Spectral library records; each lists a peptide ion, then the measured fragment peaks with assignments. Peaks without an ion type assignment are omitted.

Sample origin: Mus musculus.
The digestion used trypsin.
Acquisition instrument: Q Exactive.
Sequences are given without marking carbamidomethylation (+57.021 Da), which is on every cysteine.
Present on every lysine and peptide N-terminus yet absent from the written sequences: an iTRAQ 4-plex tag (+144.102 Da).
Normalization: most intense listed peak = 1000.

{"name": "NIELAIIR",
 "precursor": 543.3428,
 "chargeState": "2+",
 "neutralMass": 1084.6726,
 "Mz": [145.11, 158.09, 175.12, 231.16, 259.15, 271.18, 288.20, 314.17, 344.24, 372.24, 384.26, 401.29, 427.26, 472.32, 473.29, 501.28, 534.83, 585.41, 614.36, 685.40, 696.44, 714.45, 798.49, 827.53],
 "RelativeIntensity": [336, 155, 1000, 163, 837, 296, 157, 120, 128, 233, 115, 109, 144, 491, 86, 550, 90, 734, 484, 844, 92, 823, 165, 968],
 "ion": ["tag ion", "y1-NH3", "y1", "a1", "b1", "y2-NH3", "y2", "internal-ELA", "a2", "b2", "y3-NH3", "y3", "internal-IELA", "y4", "a3", "b3", "precursor-NH3++", "y5", "b4", "b5", "y6-H2O", "y6", "b6", "y7"]}
Confidence: confident

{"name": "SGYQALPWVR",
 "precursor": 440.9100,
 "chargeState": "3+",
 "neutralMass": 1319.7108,
 "Mz": [136.08, 145.11, 158.09, 159.09, 175.12, 424.23, 452.23, 460.27, 552.29, 557.32, 580.28, 651.32],
 "RelativeIntensity": [633, 1000, 294, 167, 912, 258, 446, 204, 158, 942, 777, 284],
 "ion": ["imm(Y)", "tag ion", "y1-NH3", "imm(W)", "y1", "a3", "b3", "y3", "a4", "y4", "b4", "b5"]}
Confidence: confident

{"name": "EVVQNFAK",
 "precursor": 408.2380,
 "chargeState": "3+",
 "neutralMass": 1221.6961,
 "Mz": [101.07, 120.08, 145.11, 246.16, 274.15, 291.21, 345.23, 362.25, 373.22, 444.30, 472.29, 509.32, 600.35, 714.39],
 "RelativeIntensity": [94, 661, 311, 86, 366, 1000, 117, 622, 679, 101, 459, 84, 152, 53],
 "ion": ["imm(Q)", "imm(F)", "tag ion", "a1", "b1", "y1", "a2", "y2", "b2", "a3", "b3", "y3", "b4", "b5"]}
Confidence: confident